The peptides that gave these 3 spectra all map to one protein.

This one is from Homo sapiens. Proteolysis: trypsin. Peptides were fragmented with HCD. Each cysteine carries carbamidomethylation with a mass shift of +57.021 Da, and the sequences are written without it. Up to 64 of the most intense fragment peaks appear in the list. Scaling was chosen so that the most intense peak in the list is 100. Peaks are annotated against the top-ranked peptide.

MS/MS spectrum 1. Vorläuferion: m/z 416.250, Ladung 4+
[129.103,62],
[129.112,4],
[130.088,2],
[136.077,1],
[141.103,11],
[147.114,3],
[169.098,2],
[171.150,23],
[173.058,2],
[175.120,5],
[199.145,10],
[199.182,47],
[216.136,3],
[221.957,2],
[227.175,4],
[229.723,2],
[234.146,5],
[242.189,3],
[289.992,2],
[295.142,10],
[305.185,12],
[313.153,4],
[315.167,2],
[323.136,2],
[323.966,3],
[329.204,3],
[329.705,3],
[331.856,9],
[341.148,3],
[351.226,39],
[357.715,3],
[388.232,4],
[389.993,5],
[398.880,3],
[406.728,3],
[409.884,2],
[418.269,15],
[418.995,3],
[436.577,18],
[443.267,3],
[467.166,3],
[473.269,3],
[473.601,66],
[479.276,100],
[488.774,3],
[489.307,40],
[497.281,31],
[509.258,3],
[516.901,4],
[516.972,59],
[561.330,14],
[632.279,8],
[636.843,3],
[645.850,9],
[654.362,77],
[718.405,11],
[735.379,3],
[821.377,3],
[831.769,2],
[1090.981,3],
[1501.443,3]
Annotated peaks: 175.120 y1 +R; 351.226 y5²⁺; 497.281 y7²⁺ +YE; 331.856 y7³⁺; 561.330 y8²⁺ +K; 654.362 y10²⁺ +GE; 436.577 y10³⁺; 718.405 y11²⁺ +K; 479.276 y11³⁺; 516.972 y12³⁺ +I; 227.175 b2 +LI; 488.774 y7-NH3²⁺; 645.850 y10-NH3²⁺; 199.182 a2; 242.189 int(IK); 315.167 int(KGE); 443.267 int(KGEK); 136.077 imm(Y)
Candidate: LIKGEKYEKRIER, probability 98%

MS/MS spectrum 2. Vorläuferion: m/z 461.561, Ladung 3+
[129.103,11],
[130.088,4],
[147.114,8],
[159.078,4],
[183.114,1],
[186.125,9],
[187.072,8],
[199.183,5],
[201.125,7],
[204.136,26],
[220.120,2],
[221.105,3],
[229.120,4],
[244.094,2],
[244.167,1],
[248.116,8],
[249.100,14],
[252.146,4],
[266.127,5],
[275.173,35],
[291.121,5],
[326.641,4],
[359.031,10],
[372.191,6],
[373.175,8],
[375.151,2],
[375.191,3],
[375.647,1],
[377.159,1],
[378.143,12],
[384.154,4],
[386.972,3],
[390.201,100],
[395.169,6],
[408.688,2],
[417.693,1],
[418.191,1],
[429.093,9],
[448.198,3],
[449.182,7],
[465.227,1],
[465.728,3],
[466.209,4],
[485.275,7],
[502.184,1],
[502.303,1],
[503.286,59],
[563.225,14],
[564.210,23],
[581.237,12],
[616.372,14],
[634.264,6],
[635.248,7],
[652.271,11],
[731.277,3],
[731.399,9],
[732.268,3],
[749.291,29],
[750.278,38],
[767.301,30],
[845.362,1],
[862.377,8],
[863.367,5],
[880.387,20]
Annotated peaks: 147.114 y1 +K; 204.136 y2 +G; 275.173 y3 +A; 390.201 y4 +N[+0.9840]; 503.286 y5 +I; 252.146 y5²⁺; 616.372 y6 +L; 731.399 y7 +D; 266.127 b2 +QH; 395.169 b3 +E; 466.209 b4 +A; 581.237 b5 +D; 291.121 b5²⁺; 652.271 b6 +A; 326.641 b6²⁺; 767.301 b7 +D; 384.154 b7²⁺; 880.387 b8 +L; 129.103 y1-H2O; 130.088 y1-NH3; 186.125 y2-H2O; 372.191 y4-H2O; 373.175 y4-NH3; 248.116 b2-H2O; 249.100 b2-NH3; 377.159 b3-H2O; 378.143 b3-NH3; 448.198 b4-H2O; 449.182 b4-NH3; 563.225 b5-H2O; 564.210 b5-NH3; 634.264 b6-H2O; 635.248 b6-NH3; 749.291 b7-H2O; 750.278 b7-NH3; 375.151 b7-H2O²⁺; 862.377 b8-H2O; 863.367 b8-NH3; 159.078 int(AD-CO); 187.072 int(AD); 201.125 int(DL-CO); 229.120 int(DL); 244.094 int(N[+0.9840]AG)
Candidate: QHEADADLIN[+0.9840]AGK, probability 99%

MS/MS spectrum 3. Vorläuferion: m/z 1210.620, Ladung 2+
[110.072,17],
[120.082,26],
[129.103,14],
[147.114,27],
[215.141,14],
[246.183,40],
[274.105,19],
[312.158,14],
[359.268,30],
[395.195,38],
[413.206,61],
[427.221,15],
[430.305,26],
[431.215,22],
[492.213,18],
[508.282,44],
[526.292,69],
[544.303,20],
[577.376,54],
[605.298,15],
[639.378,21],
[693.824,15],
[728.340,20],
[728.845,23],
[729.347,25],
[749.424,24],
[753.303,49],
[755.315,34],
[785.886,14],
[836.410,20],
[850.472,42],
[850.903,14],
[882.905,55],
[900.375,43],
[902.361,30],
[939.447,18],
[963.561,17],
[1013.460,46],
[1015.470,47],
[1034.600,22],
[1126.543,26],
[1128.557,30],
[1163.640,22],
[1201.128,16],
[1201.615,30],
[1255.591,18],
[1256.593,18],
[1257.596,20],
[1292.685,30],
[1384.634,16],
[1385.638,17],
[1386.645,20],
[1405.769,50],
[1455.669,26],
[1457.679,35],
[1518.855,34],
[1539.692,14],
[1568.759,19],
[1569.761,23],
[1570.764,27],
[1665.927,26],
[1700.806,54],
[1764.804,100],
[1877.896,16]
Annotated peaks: 147.114 y1 +K; 246.183 y2 +V; 359.268 y3 +L; 430.305 y4 +A; 577.376 y5 +F; 749.424 y7 +GD; 850.472 y8 +T; 963.561 y9 +I; 1034.600 y10 +A; 1163.640 y11 +E; 1292.685 y12 +E; 1405.769 y13 +L; 1518.855 y14 +I; 1665.927 y15 +F; 755.315 b6; 1015.470 b8 +FI; 1128.557 b9 +L; 1257.596 b10 +E; 1386.645 b11 +E; 693.824 b11²⁺; 1457.679 b12 +A; 729.347 b12²⁺; 1570.764 b13 +I; 785.886 b13²⁺; 836.410 b14²⁺ +T; 129.103 y1-H2O; 1201.615 prec-H2O²⁺; 215.141 int(IT); 274.105 int(TGD); 110.072 imm(H); 120.082 imm(F)
Candidate: [+42.0106]-EFNGQHFILEEAITGDFALVK, probability 99%

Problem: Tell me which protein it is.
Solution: Succinyl-CoA:3-ketoacid coenzyme A transferase 1, mitochondrial (OXCT1, P55809).

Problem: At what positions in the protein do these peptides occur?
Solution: EFNGQHFILEEAITGDFALVK (191-211), LIKGEKYEKRIER (269-281), QHEADADLINAGK (356-368).

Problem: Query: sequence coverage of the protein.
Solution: The covered part amounts to 47 of 520 residues (9%).